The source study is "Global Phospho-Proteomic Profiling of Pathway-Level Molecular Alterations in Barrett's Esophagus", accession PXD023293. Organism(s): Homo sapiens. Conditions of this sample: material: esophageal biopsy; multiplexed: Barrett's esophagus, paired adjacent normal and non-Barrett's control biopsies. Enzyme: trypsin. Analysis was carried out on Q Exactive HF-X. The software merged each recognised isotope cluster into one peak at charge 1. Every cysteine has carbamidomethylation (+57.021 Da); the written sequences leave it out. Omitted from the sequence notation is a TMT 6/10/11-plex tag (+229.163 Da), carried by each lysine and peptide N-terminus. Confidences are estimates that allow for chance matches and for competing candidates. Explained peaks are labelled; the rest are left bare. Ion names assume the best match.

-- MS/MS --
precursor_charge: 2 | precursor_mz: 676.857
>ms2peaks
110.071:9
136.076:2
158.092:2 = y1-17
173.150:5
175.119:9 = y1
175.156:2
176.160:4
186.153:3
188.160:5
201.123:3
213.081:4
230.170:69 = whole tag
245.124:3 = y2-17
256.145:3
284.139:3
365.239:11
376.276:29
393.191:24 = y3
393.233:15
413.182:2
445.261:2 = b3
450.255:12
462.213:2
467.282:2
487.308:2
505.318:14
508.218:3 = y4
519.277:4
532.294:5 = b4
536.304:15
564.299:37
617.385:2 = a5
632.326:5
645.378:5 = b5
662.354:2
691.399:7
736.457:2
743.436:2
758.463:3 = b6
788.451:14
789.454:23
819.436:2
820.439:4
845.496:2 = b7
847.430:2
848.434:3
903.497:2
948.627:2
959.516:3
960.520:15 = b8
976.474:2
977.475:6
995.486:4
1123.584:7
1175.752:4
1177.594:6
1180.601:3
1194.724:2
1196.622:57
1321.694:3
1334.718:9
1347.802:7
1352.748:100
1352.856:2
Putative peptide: SGASLLSN(+0.98)MSR
Confidence: 85%
Alternative assignments: something else [15%]
Modifications: deamidation on N8; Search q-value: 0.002; Protein: Plakophilin-1 (PKP1, Q13835); Organism: Homo sapiens; Precursor neutral mass: 1351.699 Da; Residues the ladder does not order: S1-A3, M9-S10